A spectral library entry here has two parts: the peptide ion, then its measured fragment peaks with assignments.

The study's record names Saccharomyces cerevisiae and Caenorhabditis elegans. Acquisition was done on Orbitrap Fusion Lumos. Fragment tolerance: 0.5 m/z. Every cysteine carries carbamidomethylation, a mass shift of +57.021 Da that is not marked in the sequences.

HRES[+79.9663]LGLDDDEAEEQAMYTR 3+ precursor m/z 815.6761
129.1 = 452 | 136.1 = 387 <immonium Y> | 155.0 = 338 | 175.2 = 404 <y1> | 192.1 = 729 | 242.2 = 349 | 259.1 = 649 | 272.2 = 915 |
276.2 = 776 <y2> | 277.1 = 375 | 299.0 = 467 | 303.2 = 391 <b5-98(2+)> | 312.1 = 395 | 316.2 = 411 | 331.4 = 786 | 333.1 = 413 |
346.1 = 383 | 380.8 = 378 <b6(2+)> | 391.1 = 368 | 392.1 = 593 | 440.1 = 390 | 451.1 = 354 | 477.5 = 367 | 481.1 = 326 |
494.8 = 364 <b8(2+)> | 552.0 = 836 | 560.8 = 765 <b10-98(2+)> | 605.3 = 642 <b5-98> | 625.5 = 461 <b11-98(2+)> | 641.2 = 624 <y5> | 661.6 = 594 | 662.4 = 704 |
747.3 = 409 | 752.4 = 376 | 769.3 = 602 <y6> | 798.4 = 388 | 807.5 = 387 | 898.4 = 509 <y7> | 1027.5 = 999 <y8> | 1028.4 = 320 <y8+i>
Estimated confidence: very strong, 99%